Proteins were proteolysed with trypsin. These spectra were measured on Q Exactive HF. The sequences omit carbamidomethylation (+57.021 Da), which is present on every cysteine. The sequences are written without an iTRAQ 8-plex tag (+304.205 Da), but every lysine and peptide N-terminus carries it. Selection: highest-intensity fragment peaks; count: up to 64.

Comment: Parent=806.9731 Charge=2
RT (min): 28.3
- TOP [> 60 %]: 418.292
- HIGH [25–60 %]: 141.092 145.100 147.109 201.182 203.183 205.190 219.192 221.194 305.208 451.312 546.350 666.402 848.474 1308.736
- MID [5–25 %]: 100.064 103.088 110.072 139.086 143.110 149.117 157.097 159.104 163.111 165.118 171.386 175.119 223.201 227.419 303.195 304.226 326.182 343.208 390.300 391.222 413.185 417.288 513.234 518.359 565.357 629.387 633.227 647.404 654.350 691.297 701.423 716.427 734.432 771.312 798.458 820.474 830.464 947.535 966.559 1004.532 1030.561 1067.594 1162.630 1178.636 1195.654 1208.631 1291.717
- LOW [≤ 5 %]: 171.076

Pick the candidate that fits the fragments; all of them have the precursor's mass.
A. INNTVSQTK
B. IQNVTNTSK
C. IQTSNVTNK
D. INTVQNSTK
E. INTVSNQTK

Option C, IQTSNVTNK. In terms of matched b and y ions, the counts are 4 for A, 6 for B, 13 for C, 4 for D and 4 for E.

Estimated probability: 99%
Matched peaks:
| m/z | ion |
|---|---|
| 390.300 | a1 |
| 418.292 | b1 |
| 451.312 | y1 |
| 518.359 | a2 |
| 546.350 | b2 |
| 565.357 | y2 |
| 629.387 | b3-H2O |
| 647.404 | b3 |
| 666.402 | y3 |
| 716.427 | b4-H2O |
| 734.432 | b4 |
| 798.458 | p-NH3 2+ |
| 820.474 | a5 |
| 830.464 | b5-H2O |
| 848.474 | b5 |
| 947.535 | b6 |
| 966.559 | y6 |
| 1030.561 | b7-H2O |
| 1067.594 | y7 |
| 1162.630 | b8 |
| 1178.636 | y8-NH3 |
| 1195.654 | y8 |